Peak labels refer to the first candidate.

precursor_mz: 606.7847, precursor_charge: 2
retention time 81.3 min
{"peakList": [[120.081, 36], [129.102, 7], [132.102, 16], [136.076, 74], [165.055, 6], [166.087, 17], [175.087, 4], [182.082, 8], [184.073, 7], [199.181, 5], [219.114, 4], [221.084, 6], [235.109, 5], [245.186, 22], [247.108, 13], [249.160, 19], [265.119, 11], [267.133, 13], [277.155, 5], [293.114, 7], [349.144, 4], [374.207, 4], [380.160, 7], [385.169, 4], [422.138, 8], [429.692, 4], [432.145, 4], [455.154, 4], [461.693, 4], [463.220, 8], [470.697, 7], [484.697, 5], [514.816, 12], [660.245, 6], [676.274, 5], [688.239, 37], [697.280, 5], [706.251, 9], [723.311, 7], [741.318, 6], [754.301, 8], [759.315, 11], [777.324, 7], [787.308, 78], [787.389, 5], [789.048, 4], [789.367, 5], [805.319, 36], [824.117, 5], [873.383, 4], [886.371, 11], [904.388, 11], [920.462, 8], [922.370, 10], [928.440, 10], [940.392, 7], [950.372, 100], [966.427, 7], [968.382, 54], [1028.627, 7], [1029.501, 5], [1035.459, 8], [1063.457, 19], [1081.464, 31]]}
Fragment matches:
132.102: y1 +I
245.186: y2 +L
920.462: y7
293.114: b2 +EY
706.251: b5 +M(+15.99)EH
805.319: b6 +V
968.382: b7 +Y
484.697: b7^2
1081.464: b8 +L
422.138: b3-H2O
688.239: b5-H2O
741.318: b6-CH4SO
787.308: b6-H2O
904.388: b7-CH4SO
950.372: b7-H2O
1063.457: b8-H2O
265.119: a2
777.324: a6
940.392: a7
249.160: YL-CO internal
277.155: YL internal
136.076: imm Y
Shortlist:
1) EYM(+15.99)EHVYLI	99%
Elemental formula: C56H81N11O17S; Share of listed intensity explained: 64%; Bond coverage: 5 of 8; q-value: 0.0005; From protein: Oxysterol-binding protein-related protein 2 (OSBPL2, Q9H1P3); Residues: 109-117; Order not fixed by the main ion series: E1-Y2, M3-H5

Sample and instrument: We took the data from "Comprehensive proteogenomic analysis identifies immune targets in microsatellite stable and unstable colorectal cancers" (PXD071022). The sample was sourced from Homo sapiens. Experimental condition: material: primary tumor tissue (sigmoid colon); clinical group: colon adenocarcinoma; extract: HLA class I peptides (W6/32 immunoprecipitation). The samples were not digested with a protease. MS instrument: Orbitrap Ascend.